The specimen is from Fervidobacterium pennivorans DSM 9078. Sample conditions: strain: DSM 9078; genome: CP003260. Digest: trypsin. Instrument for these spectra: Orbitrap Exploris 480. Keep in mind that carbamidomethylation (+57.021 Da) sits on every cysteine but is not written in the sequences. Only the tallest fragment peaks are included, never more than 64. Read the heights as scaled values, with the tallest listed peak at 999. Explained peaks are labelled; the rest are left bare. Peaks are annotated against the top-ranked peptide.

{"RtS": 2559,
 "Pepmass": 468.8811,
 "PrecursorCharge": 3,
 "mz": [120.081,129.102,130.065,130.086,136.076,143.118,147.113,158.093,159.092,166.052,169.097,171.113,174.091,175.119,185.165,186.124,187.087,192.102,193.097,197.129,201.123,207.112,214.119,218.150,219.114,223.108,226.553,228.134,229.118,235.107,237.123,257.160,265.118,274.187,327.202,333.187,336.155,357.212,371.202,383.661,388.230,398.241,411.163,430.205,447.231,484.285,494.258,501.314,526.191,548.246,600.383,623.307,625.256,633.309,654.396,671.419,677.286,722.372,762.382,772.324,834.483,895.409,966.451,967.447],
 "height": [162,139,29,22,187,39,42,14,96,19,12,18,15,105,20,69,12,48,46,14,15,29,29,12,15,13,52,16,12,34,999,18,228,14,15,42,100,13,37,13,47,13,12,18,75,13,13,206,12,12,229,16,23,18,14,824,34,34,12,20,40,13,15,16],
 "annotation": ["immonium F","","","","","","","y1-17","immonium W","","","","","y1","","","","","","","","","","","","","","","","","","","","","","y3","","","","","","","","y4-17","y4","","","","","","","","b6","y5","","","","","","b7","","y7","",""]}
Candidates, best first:
1. VDSHADFWNSAR (prob. 0.90)
Modified residues: none
Molecular formula: C61H85N19O20
Monoisotopic mass: 1403.6218 Da
Precursor error: -0.3 ppm
Matched intensity: 13%
Cleavages seen: 6 of 11
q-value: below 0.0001
Measured neutral mass: 1403.621 Da
Termini: one end was not made by the enzyme
Stretches of unproven order: V1-A5, S10-A11